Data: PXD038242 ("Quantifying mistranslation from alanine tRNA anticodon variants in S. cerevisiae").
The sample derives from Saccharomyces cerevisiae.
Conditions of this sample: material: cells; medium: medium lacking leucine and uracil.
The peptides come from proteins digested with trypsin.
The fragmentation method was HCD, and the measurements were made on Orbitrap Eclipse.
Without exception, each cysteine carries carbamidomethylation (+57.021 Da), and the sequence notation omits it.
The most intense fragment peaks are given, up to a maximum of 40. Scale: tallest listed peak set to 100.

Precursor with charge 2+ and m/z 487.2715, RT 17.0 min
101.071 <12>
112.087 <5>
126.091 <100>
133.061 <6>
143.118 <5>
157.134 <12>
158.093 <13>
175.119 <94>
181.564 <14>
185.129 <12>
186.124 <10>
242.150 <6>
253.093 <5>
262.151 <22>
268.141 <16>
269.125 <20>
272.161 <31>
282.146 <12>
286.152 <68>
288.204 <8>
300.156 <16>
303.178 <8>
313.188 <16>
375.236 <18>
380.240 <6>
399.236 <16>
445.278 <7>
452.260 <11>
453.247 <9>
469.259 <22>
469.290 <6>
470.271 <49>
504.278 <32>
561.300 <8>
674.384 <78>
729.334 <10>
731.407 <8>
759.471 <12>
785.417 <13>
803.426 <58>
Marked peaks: immonium R-NH3 (112.087), immonium K(ac)-NH3 (126.091), a1+ (143.118), y1-NH3+ (158.093), y1+ (175.119), y2+ (262.151), a2+ (272.161), b2-H2O+ (282.146), b2+ (300.156), y3+ (375.236), y4+ (504.278), y5+ (674.384), y6-H2O+ (785.417), y6+ (803.426)
First choice: K(ac)EK(ac)ELSR - 0.85 or (ac)-KEK(ac)ELSR - 0.05
Formula: C41H72N12O15 | Calculated monoisotopic mass: 972.5240 Da | Share of listed intensity explained: 57% | Backbone bonds with an ion: 6 of 6 | Precursor neutral mass: 972.528 Da | Stretches of unproven order: none